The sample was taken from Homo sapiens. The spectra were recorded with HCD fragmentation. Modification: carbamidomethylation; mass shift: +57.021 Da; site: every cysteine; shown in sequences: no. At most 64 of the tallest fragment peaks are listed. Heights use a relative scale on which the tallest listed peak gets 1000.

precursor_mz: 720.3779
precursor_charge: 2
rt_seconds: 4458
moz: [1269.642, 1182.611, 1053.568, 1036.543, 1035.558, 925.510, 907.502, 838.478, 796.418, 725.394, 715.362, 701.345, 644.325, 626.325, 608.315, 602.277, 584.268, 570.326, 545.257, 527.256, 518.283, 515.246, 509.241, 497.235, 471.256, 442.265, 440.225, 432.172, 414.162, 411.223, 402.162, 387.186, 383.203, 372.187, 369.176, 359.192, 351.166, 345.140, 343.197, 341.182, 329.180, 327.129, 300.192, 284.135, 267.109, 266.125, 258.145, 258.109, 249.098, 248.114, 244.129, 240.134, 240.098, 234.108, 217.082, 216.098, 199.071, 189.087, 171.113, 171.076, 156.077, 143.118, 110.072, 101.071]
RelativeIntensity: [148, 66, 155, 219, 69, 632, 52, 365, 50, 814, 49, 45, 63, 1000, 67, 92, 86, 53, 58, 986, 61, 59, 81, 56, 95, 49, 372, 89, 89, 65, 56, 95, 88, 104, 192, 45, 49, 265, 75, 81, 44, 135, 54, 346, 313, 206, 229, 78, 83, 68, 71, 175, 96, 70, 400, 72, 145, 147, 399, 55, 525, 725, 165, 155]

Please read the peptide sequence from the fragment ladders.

Precursor (2+) at m/z 720.3779: neutral mass 1438.741 Da.

Take water plus a proton (19.018) as the start and read the y series from the C-terminus:
y1 156.077: +137.059 = H
y2 284.135: +128.058 = Q
y3 383.203: +99.068 = V
y4 440.225: +57.022 = G
y5 527.256: +87.031 = S
y6 626.325: +99.069 = V
y7 725.394: +99.069 = V
y8 838.478: +113.084 = L/I
y9 925.510: +87.032 = S
y10 1053.568: +128.058 = Q
y11 1182.611: +129.043 = E
y12 1269.642: +87.031 = S
Step from the final y ion to the whole peptide (MH+): 170.11 = a mass that would fit A + V, or G + L/I

b ladder as read from the N-terminus, with a proton (1.007) as the base:
b2 171.113: +170.106 = a mass that would fit A + V, or G + L/I
b3 258.145: +87.032 = S
b4 387.186: +129.041 = E
b5 515.246: +128.060 = Q
b6 602.277: +87.031 = S
b7 715.362: +113.085 = L/I

From these steps alone: (170.106 Da)SEQSLVVSGVQH. L = Leu or Ile.

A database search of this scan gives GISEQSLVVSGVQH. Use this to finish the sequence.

Gap 170.106 -> GI (170.106)
The peptide's calculated mass is 1438.742 Da.

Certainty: very strong
What each peak is: 156.077 y1, 284.135 y2, 383.203 y3, 440.225 y4, 527.256 y5, 626.325 y6, 725.394 y7, 838.478 y8, 925.510 y9, 1053.568 y10, 1182.611 y11, 1269.642 y12, 171.113 b2, 258.145 b3, 387.186 b4, 515.246 b5, 602.277 b6, 715.362 b7, 266.125 y2-18, 267.109 y2-17, 509.241 y5-18, 608.315 y6-18, 907.502 y9-18, 1035.558 y10-18, 1036.543 y10-17, 518.283 y10-18^2+, 240.134 b3-18, 369.176 b4-18, 497.235 b5-18, 584.268 b6-18, 796.418 b8-18, 143.118 a2, 359.192 a4, 189.087 int(SE-28), 199.071 int(SE-18), 216.098 int(QS), 217.082 int(SE), 240.098 int(EQ-18), 244.129 int(VSG), 258.109 int(EQ), 300.192 int(SLV), 327.129 int(SEQ-18), 329.180 int(QSL), 343.197 int(VVSG), 345.140 int(SEQ), 372.187 int(SGVQ), 432.172 int(SEQS), 101.071 imm(Q), 110.072 imm(H)